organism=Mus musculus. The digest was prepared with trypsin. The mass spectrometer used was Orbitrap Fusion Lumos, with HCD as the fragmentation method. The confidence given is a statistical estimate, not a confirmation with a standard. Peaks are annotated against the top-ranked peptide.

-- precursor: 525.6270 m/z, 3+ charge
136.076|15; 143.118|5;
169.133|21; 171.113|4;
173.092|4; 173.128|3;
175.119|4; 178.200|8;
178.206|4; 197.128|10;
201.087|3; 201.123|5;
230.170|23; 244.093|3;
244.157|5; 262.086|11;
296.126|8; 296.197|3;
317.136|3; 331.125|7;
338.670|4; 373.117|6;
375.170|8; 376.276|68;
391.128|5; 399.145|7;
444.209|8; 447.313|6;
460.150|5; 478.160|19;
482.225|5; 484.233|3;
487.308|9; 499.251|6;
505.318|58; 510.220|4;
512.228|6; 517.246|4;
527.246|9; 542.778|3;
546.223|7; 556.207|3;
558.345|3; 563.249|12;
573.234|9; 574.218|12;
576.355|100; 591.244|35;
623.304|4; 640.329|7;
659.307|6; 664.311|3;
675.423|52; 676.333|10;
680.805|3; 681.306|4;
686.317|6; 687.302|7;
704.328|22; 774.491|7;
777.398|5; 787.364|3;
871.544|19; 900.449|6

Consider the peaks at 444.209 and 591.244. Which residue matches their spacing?
The gap is 147.035, which matches methionine (M) with oxidation, residue mass 147.035.

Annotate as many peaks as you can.
y3 (576.355) | y1 (376.276) | y2 (505.318) | y4 (675.423) | b5 (591.244) | cleaved tag (230.170) | b6 (704.328) | int. PV-CO (169.133) | int. SENM(+15.99) (478.160) | y6 (871.544) | b5-NH3 (574.218) | a5 (563.249) | int. NM(+15.99) (262.086) | int. PV (197.128) | a6 (676.333) | b5-H2O (573.234) | b5-CH4SO (527.246) | y2-H2O (487.308) | int. NM(+15.99)I (375.170) | b4 (444.209) | b6-CH4SO (640.329) | b6-NH3 (687.302) | y5 (774.491) | int. SEN (331.125) | b6-H2O (686.317) | b8 (900.449) | int. ENM(+15.99)-H2O (373.117) | int. ENM(+15.99) (391.128) | y2-H2O^2 (244.157) | int. VA-CO (143.118) | b2 (201.123) | int. AE-CO (173.092) | int. VA (171.113) | int. AE (201.087) | int. PVV (296.197) | y3-H2O (558.345) | int. EN (244.093) | a2 (173.128)

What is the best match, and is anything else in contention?
ISENM(+15.99)IPVVAEK(+229.16)
Posterior probability: 0.99

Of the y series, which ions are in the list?
y1, y2, y3, y4, y5 and y6.

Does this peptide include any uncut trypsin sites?
There are none.